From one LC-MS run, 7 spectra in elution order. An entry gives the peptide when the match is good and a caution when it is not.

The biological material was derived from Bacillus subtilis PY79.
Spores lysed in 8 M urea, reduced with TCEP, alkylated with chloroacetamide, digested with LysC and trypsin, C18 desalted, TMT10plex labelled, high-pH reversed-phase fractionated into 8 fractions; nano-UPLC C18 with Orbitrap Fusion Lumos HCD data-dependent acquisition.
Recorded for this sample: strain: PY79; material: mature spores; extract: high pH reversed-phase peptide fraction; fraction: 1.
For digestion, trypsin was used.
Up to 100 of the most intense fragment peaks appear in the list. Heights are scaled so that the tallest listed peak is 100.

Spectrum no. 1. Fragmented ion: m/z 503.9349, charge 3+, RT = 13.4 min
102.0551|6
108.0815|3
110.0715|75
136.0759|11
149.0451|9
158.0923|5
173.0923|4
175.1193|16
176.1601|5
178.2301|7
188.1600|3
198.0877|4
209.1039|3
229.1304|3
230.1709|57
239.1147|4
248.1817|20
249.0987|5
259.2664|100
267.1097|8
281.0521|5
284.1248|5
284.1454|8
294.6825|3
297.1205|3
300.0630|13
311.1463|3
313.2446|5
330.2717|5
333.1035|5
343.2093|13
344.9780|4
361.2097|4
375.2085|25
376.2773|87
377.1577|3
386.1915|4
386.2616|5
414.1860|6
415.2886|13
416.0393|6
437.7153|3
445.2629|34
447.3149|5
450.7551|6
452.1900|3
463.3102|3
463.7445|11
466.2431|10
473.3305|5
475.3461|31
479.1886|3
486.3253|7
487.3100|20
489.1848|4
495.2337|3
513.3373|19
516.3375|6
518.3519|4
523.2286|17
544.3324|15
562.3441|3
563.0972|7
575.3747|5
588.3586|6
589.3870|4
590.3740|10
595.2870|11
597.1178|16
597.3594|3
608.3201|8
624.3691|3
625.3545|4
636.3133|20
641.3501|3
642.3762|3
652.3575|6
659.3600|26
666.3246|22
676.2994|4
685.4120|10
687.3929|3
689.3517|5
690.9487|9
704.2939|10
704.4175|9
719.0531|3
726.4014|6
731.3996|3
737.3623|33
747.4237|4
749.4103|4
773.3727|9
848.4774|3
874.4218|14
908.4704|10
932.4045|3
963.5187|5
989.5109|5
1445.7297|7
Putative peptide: K(tmt)GEDM(ox)NDVK(tmt) [90%]
Share of listed intensity explained: 25%
Fragment annotation: 376.28: y1; 475.35: y2; 590.37: y3; 704.42: y4; 415.29: b2; 544.33: b3; 659.36: b4; 687.39: y4-NH3; 641.35: b4-H2O; 330.27: a1; 516.34: a3; 102.06: E immonium; 230.17: intact tag

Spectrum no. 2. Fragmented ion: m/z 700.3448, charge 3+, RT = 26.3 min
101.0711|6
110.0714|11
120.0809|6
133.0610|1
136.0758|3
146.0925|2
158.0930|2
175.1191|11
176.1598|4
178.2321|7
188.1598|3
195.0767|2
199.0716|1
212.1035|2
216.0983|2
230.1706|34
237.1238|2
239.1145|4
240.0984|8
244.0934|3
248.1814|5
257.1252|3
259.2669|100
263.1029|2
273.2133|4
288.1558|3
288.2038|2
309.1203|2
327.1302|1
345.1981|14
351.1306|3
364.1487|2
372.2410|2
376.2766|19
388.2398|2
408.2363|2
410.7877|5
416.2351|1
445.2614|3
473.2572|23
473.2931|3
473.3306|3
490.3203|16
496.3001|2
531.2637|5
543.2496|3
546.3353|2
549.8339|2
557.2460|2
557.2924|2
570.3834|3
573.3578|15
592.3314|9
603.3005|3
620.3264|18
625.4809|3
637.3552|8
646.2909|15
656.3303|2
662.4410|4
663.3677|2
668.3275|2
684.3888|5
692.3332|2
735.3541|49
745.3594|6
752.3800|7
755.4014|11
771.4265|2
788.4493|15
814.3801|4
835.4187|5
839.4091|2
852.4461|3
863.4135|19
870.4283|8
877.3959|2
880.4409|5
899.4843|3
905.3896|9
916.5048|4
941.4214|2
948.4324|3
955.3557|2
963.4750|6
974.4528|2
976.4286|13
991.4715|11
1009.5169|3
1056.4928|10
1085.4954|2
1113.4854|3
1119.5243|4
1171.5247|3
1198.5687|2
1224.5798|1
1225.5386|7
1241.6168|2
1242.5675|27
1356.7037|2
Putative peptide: (tmt)-DQFN(deam)QQQQSQM(ox)NK(tmt) [99%]
Share of listed intensity explained: 42%
Fragment annotation: 376.28: y1; 490.32: y2; 637.36: y3; 852.45: y5; 345.20: b1; 473.26: b2; 620.33: b3; 735.35: b4; 863.41: b5; 991.47: b6; 1119.52: b7; 473.29: y2-NH3; 573.36: y3-CH4SO; 788.45: y5-CH4SO; 835.42: y5-NH3; 916.50: y6-CH4SO; 963.48: y6-NH3; 603.30: b3-NH3; 974.45: b6-NH3; 445.26: a2; 592.33: a3; 101.07: Q immonium; 120.08: F immonium; 230.17: intact tag

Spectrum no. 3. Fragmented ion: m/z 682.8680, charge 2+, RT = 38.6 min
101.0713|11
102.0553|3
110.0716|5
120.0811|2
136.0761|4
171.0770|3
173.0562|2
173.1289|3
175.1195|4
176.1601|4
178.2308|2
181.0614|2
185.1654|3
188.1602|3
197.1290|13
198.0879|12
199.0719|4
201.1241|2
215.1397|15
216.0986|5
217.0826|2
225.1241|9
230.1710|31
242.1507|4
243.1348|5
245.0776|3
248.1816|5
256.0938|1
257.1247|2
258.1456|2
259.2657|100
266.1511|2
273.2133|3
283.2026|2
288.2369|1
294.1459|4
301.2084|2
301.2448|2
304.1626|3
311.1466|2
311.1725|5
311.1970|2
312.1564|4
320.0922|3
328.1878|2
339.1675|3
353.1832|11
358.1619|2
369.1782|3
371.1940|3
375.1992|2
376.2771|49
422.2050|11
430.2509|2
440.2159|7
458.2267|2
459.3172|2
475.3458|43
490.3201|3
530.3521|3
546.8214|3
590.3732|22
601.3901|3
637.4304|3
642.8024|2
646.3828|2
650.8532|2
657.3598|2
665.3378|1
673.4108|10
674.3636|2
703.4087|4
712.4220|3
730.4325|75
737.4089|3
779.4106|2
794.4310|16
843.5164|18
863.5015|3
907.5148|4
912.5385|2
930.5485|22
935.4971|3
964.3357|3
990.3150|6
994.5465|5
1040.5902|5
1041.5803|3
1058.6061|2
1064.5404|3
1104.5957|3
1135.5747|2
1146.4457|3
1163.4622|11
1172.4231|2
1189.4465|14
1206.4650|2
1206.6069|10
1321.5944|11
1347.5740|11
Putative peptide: ELQSLGM(ox)DVK(tmt) [99%]
Share of listed intensity explained: 50%
Fragment annotation: 376.28: y1; 475.35: y2; 590.37: y3; 737.41: y4; 794.43: y5; 907.51: y6; 994.55: y7; 243.13: b2; 371.19: b3; 458.23: b4; 673.41: y4-CH4SO; 730.43: y5-CH4SO; 843.52: y6-CH4SO; 930.55: y7-CH4SO; 1058.61: y8-CH4SO; 1104.60: y8-H2O; 225.12: b2-H2O; 353.18: b3-H2O; 440.22: b4-H2O; 102.06: a1; 215.14: a2; 674.36: precursor-NH3++; 258.15: internal-SLG; 320.09: internal-GM(ox)D; 101.07: Q immonium; 230.17: intact tag

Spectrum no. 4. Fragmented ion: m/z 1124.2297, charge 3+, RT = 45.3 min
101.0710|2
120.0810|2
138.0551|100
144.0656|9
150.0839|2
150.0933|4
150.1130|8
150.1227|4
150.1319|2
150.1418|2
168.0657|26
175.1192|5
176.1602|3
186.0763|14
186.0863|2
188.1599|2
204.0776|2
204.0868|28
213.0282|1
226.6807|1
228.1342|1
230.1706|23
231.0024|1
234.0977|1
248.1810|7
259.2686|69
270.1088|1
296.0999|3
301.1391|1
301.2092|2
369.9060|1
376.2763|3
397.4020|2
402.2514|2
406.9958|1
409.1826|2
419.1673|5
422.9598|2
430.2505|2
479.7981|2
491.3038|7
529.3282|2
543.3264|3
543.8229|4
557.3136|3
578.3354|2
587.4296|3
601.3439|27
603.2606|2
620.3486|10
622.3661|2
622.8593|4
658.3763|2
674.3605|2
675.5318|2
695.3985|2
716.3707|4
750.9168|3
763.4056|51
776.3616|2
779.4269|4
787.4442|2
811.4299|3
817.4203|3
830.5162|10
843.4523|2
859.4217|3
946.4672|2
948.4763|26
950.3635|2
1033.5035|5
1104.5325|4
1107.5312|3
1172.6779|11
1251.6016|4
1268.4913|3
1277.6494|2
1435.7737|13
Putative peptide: (tmt)-K(tmt)QN(deam)QQSAAGQGQFGTEFASETN(deam)AQQVR [80%]; or (tmt)-K(tmt)Q(deam)NQQSAAGQGQFGTEFASETN(deam)AQQVR [15%]
Positional isomers that this scan does not fully resolve.
Fragment annotation for the first candidate: 175.12: y1; 402.25: y3; 601.34: y5; 716.37: y6; 817.42: y7; 946.47: y8; 1033.50: y9; 1104.53: y10; 1251.60: y11; 587.43: b1; 830.52: b3; 479.80: b4++; 543.82: b5++; 622.86: b7++; 658.38: b8++; 750.92: b10++; 779.43: b11++; 843.45: b12++; 1277.65: b20++; 578.34: b6-H2O++; 101.07: Q immonium; 120.08: F immonium; 230.17: intact tag

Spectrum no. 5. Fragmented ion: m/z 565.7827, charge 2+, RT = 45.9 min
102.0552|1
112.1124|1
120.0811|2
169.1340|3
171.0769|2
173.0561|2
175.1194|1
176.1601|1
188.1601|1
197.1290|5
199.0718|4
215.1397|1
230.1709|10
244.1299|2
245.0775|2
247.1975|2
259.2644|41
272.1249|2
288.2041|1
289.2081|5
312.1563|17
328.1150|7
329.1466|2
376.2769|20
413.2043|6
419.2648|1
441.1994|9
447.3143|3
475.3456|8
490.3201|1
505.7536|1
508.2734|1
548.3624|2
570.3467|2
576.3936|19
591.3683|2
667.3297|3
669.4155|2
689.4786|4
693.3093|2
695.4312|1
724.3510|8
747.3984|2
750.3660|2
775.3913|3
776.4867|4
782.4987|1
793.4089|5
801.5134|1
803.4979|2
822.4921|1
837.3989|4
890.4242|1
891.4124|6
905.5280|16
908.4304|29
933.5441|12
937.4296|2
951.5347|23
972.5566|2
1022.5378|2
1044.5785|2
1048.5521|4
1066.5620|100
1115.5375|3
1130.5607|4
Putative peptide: no peptide assigned

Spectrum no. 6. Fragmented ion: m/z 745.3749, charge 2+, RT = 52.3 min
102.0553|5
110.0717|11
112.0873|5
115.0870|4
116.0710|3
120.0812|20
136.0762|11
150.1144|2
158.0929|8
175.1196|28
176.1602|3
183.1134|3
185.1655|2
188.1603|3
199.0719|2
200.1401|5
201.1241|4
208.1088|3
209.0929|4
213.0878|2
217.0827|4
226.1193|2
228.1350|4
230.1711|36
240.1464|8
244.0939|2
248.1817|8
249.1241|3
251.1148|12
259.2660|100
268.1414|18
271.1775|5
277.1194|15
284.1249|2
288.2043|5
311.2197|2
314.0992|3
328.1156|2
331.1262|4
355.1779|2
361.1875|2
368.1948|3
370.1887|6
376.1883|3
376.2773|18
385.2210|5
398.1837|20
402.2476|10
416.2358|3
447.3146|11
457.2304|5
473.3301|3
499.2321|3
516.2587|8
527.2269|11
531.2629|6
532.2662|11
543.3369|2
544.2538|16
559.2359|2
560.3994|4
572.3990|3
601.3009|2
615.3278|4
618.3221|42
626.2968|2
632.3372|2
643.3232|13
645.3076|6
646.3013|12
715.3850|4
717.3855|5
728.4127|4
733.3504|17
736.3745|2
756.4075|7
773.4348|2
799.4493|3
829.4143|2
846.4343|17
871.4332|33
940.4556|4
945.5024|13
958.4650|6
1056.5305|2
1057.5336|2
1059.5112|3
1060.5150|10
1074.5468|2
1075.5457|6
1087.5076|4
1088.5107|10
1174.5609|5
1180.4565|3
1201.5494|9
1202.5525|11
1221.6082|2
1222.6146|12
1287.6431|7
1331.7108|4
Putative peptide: no confident match

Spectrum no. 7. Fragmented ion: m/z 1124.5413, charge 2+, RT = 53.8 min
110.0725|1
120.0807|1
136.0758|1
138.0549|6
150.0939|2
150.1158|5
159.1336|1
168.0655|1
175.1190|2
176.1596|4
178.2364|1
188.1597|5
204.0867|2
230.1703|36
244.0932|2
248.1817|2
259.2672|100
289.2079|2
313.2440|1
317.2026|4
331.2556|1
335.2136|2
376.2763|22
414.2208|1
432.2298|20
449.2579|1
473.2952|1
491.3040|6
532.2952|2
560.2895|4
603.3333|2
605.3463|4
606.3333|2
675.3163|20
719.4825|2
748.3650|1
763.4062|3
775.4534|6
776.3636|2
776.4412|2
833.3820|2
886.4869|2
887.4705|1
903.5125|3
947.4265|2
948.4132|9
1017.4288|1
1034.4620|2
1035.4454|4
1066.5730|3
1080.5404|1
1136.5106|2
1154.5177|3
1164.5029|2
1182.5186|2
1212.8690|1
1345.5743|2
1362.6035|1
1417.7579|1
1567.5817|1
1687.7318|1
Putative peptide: (tmt)-SDQDTGN(deam)SFYQGLNDK(tmt) [98%]
Share of listed intensity explained: 50%
Fragment annotation: 376.28: y1; 491.30: y2; 605.35: y3; 775.45: y5; 903.51: y6; 1066.57: y7; 317.20: b1; 432.23: b2; 560.29: b3; 675.32: b4; 776.36: b5; 833.38: b6; 948.41: b7; 1035.45: b8; 1182.52: b9; 1345.57: b10; 473.30: y2-H2O; 886.49: y6-NH3; 414.22: b2-H2O; 1017.43: b8-H2O; 1164.50: b9-H2O; 289.21: a1; 532.30: a3; 748.37: a5; 1154.52: a9; 120.08: F immonium; 136.08: Y immonium; 230.17: intact tag